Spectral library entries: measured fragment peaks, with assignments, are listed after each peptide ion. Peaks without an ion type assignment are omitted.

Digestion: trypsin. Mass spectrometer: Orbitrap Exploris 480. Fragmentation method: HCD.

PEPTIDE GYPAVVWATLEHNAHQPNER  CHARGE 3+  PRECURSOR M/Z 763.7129
• 851.911,100 y14++
• 193.098,96 a2
• 268.167,92 int(PAV)
• 515.261,82 y4
• 759.370,82 y13++ 13C
• 136.076,66 Y immonium
• 901.446,65 y15++
• 758.868,56 y13++
• 367.236,45 int(PAVV)
• 723.854,44 y12++ 13C
• 723.348,43 y12++
• 110.072,31 H immonium
• 950.966,31 y16++
• 175.119,30 y1
• 780.375,30 y6
• 643.314,29 y5
• 986.479,25 y17++
• 843.398,25 y14-NH3++
• 488.253,25 b5
• 690.348,24 y18+++
• 389.183,23 b4
• 965.455,21 y8
• 1102.511,21 y9
• 1035.035,20 y18++
• 102.055,18 E immonium
• 1231.545,18 y10
• 851.417,17 y7
• 221.093,17 b2
• 159.092,16 W immonium
• 746.381,15 b14-H2O++
Estimated probability: 99%

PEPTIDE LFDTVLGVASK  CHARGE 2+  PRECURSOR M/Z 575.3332
• 233.166,100 a2
• 889.504,89 y9
• 120.081,80 F immonium
• 461.275,37 y5
• 305.184,26 y3
• 774.477,26 y8
• 261.161,25 b2
• 1036.573,24 y10
• 673.426,21 y7
• 376.188,13 b3
• 871.501,11 y9-H2O
• 143.119,11 int(LG-CO)
• 234.146,10 y2
• 129.103,10 y1-H2O
• 459.224,9 b4-H2O
• 404.252,8 y4
• 298.142,8 int(DTV-H2O)
• 477.237,7 b4
• 263.105,6 int(FD)
• 316.154,6 int(DTV)
• 147.114,6 y1
• 346.140,5 int(FDT-H2O)
• 228.136,5 int(GVA)
• 201.126,4 int(TV)
• 1018.561,4 y10-H2O
• 171.114,4 int(LG)
• 270.184,4 int(VLG)
• 429.239,4 int(DTVL)
• 364.153,3 int(FDT)
• 557.327,3 y6-NH3
• 463.225,3 int(FDTV)
• 235.110,3 int(FD-CO)
• 556.346,3 y6-H2O
• 341.217,2 int(LGVA)
Estimated probability: 99%

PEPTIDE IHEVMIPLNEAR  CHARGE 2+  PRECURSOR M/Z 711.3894
• 1171.620,100 y10
• 699.384,61 y6
• 1042.576,58 y9
• 251.151,56 b2
• 380.195,47 b3
• 943.508,47 y8
• 654.842,44 y11++
• 702.872,25 precursor-NH3++
• 812.467,24 y7
• 110.072,23 H immonium
• 610.304,20 b5
• 479.262,17 b4
• 267.110,14 int(HE)
• 223.157,13 a2
• 723.385,13 b6
• 175.120,10 y1
• 702.381,10 precursor-H2O++
• 246.157,7 y2
• 582.306,6 a5
• 497.222,5 int(HEVM)
• 682.357,5 y6-NH3
• 102.056,4 E immonium
• 239.116,4 int(HE-CO)
Estimated probability: 99%

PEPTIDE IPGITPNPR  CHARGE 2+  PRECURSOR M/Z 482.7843
• 426.241,100 y8++
• 754.423,56 y7
• 584.317,37 y5
• 851.475,20 y8
• 155.082,20 int(PG)
• 268.166,17 b3
• 697.403,13 y6
• 183.149,9 a2
• 417.239,7 y8-H2O++
• 127.087,7 int(PG-CO)
• 211.145,5 b2
• 171.112,5 int(GI)
• 143.118,4 int(GI-CO)
• 255.146,4 y2-NH3
• 240.171,4 a3
• 353.255,4 a4
• 215.140,3 int(IT)
• 272.171,3 y2
• 381.249,3 b4
Estimated probability: 98%